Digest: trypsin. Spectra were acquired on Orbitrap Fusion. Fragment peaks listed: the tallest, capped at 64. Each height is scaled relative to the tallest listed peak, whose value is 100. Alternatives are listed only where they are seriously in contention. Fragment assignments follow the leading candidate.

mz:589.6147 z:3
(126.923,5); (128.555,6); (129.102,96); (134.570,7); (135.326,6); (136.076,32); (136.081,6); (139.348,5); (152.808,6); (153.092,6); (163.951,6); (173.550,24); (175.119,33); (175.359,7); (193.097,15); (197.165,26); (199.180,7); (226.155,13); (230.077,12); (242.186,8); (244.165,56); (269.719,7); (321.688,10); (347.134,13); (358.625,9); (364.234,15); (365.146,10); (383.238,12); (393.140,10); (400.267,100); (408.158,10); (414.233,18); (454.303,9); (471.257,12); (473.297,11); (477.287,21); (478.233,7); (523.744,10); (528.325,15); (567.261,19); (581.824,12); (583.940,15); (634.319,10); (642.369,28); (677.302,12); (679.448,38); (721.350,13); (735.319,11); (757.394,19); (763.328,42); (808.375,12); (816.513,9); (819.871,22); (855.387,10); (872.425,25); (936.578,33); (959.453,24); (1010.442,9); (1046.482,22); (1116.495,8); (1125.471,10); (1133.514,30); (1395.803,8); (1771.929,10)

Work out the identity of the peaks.
m/z 400.267: y3
m/z 763.328: y14^2
m/z 175.119: y1
m/z 136.076: immonium Y
m/z 1133.514: y10
m/z 642.369: y5
m/z 872.425: y7
m/z 959.453: y8
m/z 819.871: y15^2
m/z 1046.482: y9
m/z 757.394: y6
m/z 567.261: y10^2
m/z 414.233: b4
m/z 528.325: y4
m/z 583.940: precursor-NH3^3
m/z 226.155: PK internal
m/z 721.350: b7
m/z 677.302: y12^2
m/z 230.077: DN internal
m/z 471.257: b5
m/z 383.238: y3-NH3
m/z 393.140: GDGY internal
m/z 523.744: y9^2
m/z 634.319: b6
m/z 1125.471: b11
m/z 855.387: y7-NH3
m/z 321.688: y5^2
m/z 1010.442: b10
m/z 1116.495: y10-NH3
m/z 242.186: b2

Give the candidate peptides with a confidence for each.
KIGDGYSSSDDNQPKR (confidence 99%)

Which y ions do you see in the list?
y1, y3, y4, y5, y6, y7, y8, y9, y10, y12, y14 and y15.